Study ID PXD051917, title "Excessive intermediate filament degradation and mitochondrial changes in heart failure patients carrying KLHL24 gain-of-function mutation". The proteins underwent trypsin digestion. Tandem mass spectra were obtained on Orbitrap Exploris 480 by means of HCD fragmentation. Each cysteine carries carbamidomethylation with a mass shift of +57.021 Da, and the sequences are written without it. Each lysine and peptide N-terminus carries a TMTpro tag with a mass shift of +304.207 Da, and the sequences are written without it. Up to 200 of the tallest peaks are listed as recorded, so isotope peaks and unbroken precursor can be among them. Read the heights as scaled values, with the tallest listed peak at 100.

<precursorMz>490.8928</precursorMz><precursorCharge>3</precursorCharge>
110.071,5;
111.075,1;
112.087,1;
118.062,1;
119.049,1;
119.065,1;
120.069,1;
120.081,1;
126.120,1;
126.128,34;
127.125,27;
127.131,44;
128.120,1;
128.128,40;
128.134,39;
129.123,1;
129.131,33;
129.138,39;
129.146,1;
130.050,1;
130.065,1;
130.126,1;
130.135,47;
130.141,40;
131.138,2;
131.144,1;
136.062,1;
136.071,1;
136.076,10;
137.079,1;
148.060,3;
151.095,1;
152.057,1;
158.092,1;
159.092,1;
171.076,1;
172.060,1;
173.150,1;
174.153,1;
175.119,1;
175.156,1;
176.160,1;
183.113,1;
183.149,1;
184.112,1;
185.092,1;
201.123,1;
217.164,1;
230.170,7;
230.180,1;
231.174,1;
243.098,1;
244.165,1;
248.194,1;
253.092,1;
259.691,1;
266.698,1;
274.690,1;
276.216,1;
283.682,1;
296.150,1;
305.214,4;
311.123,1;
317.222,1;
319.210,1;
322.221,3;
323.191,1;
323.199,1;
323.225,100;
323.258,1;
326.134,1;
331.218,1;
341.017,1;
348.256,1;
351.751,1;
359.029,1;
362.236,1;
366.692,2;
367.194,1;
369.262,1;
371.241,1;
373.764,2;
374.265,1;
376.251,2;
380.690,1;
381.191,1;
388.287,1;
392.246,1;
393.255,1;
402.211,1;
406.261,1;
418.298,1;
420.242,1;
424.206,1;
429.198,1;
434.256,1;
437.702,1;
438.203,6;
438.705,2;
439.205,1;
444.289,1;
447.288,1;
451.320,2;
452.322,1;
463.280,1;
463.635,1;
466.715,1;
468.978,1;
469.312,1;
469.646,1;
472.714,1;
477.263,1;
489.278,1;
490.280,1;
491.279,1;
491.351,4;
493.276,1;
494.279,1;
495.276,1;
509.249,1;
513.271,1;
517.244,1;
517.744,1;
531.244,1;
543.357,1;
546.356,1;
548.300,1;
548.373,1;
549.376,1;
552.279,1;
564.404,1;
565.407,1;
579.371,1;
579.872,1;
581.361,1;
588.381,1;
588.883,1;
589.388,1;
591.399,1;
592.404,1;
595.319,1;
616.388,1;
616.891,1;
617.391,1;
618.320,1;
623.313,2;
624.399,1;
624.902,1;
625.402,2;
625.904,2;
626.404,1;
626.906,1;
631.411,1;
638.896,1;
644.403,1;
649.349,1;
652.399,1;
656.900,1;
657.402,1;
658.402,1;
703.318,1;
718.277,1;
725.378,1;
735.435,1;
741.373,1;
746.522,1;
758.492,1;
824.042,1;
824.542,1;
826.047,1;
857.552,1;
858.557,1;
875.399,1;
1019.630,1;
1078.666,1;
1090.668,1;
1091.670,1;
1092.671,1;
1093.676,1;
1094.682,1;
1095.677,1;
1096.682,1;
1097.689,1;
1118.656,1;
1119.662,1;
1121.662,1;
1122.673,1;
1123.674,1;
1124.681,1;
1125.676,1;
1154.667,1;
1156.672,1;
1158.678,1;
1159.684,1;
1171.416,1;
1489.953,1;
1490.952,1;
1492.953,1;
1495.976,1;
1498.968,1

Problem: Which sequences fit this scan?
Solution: SCAHDWVYE - secure

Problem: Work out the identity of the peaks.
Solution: 110.071 is imm(H), 111.075 is imm(H) iso1, 126.120 is tag reporter, 126.128 is tag reporter, 127.125 is tag reporter, 127.131 is tag reporter, 128.128 is tag reporter, 128.134 is tag reporter, 129.131 is tag reporter, 129.138 is tag reporter, 130.050 is y1-H2O, 130.135 is tag reporter, 130.141 is tag reporter, 131.138 is tag reporter, 131.144 is tag reporter, 136.076 is imm(Y), 137.079 is imm(Y) iso1, 148.060 is y1, 159.092 is imm(W), 305.214 is whole tag, 311.123 is y2, 380.690 is b4^2+, 381.191 is b4^2+ iso1, 392.246 is b1, 429.198 is b5-H2O^2+, 438.203 is b5^2+, 438.705 is b5^2+ iso1, 439.205 is b5^2+ iso2, 531.244 is b6^2+, 552.279 is b2, 595.319 is a3, 623.313 is b3, 875.399 is b5

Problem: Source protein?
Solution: Putative nucleoside diphosphate kinase (NME2P1, O60361), residues 129 to 137 (shared; other genes: 1).

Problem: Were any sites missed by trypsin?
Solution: No, none.

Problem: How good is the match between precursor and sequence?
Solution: The calculated m/z is 490.8929, so the error is -0.3 ppm.